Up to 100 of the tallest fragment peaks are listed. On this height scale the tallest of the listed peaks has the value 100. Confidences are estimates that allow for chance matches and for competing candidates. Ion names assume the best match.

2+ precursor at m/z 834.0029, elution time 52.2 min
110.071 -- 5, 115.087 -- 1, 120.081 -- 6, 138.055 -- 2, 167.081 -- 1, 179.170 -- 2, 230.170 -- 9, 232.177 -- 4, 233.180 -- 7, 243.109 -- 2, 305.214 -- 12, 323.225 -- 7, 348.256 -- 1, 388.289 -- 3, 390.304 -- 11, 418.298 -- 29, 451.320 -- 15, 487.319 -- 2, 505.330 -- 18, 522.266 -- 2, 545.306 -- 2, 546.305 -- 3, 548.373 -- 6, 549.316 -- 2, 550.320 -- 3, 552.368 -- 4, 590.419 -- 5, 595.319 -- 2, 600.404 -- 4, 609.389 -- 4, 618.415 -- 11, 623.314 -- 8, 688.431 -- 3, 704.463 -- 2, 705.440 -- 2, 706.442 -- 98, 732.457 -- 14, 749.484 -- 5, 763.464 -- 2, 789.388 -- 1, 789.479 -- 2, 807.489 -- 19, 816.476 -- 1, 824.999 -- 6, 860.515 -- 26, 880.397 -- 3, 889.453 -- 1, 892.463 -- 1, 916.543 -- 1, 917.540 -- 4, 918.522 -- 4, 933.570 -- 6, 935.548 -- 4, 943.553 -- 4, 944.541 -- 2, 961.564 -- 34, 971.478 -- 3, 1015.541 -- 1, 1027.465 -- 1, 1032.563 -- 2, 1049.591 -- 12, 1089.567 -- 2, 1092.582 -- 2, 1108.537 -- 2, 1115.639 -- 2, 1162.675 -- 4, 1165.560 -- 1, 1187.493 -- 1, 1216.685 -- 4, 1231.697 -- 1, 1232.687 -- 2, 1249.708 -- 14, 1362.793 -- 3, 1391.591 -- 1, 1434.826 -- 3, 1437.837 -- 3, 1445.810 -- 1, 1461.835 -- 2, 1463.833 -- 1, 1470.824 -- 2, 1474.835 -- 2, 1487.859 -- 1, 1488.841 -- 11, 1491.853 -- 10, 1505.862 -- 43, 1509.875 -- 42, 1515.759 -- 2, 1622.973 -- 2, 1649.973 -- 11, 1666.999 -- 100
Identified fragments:
- 243.109: internal NQ
- 305.214: whole tag
- 390.304: a1
- 418.298: b1
- 451.320: y1
- 487.319: b2-H2O
- 505.330: b2
- 552.368: y2
- 590.419: a3
- 600.404: b3-H2O
- 609.389: y3
- 618.415: b3
- 688.431: y4-H2O
- 704.463: a4
- 706.442: y4
- 732.457: b4
- 789.479: y5-H2O
- 807.489: y5
- 824.999: precursor-H2O²⁺
- 860.515: b5
- 917.540: y6-H2O
- 918.522: y6-NH3
- 933.570: a6
- 935.548: y6
- 943.553: b6-H2O
- 944.541: b6-NH3
- 961.564: b6
- 1032.563: y7-NH3
- 1049.591: y7
- 1115.639: b8
- 1162.675: y8
- 1216.685: b9
- 1231.697: y9-H2O
- 1232.687: y9-NH3
- 1249.708: y9
- 1666.999: precursor
Match: [TMTpro]-ISINQTPGTK[TMTpro] - 99%
Modifications: a TMTpro tag on the N-terminus and a TMTpro tag on K10
Molecular formula: C61[13C]14H129N15[15N]4O22
Monoisotopic mass: 1665.9911 Da
Cleavages seen: 9 of 9
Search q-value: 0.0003
Measured neutral mass: 1665.991 Da

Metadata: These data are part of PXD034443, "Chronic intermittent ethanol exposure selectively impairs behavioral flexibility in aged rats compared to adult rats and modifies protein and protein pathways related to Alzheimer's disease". The sample analysed here came from Rattus norvegicus. Conditions of this sample: material: hippocampus; time: aged (70 weeks old at start); tmt mix: ethanol gavage and water gavage rats; fraction: 13. Proteins were proteolysed with trypsin. Instrument for these spectra: Q Exactive HF.